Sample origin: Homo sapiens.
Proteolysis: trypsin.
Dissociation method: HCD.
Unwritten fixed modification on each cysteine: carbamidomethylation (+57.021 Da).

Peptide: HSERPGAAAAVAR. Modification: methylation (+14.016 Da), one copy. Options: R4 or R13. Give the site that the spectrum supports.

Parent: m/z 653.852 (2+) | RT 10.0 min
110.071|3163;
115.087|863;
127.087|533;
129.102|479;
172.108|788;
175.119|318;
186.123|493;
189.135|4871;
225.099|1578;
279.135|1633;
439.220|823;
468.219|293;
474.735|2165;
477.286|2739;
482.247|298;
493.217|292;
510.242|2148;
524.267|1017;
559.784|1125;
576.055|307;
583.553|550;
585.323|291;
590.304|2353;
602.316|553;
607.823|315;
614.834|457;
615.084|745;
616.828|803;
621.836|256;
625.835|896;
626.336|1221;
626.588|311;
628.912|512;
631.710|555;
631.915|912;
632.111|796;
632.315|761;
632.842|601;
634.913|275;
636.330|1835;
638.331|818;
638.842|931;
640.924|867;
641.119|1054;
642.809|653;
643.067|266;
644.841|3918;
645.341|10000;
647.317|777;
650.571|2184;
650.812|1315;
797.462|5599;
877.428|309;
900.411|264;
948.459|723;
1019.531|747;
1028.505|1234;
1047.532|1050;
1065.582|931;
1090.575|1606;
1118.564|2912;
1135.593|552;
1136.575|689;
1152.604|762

Fits R13, not R4: y1 at 189.135, y9 at 797.462 and b12 at 1118.564. Site = R13; peptide = HSERPGAAAAVAR(me).

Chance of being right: 0.99
Marked peaks: y1 = 189.135 | y9 = 797.462 | y10^2 = 477.286 | y12^2 = 585.323 | b2 = 225.099 | b4 = 510.242 | b9 = 877.428 | b9^2 = 439.220 | b10 = 948.459 | b10^2 = 474.735 | b11 = 1047.532 | b11^2 = 524.267 | b12 = 1118.564 | b12^2 = 559.784 | y1-NH3 = 172.108 | y11-NH3 = 1065.582 | y12-NH3 = 1152.604 | b4-NH3 = 493.217 | a4 = 482.247 | a11 = 1019.531 | a12 = 1090.575 | prec-H2O^2 = 644.841 | prec-NH3^2 = 645.341 | immonium H = 110.071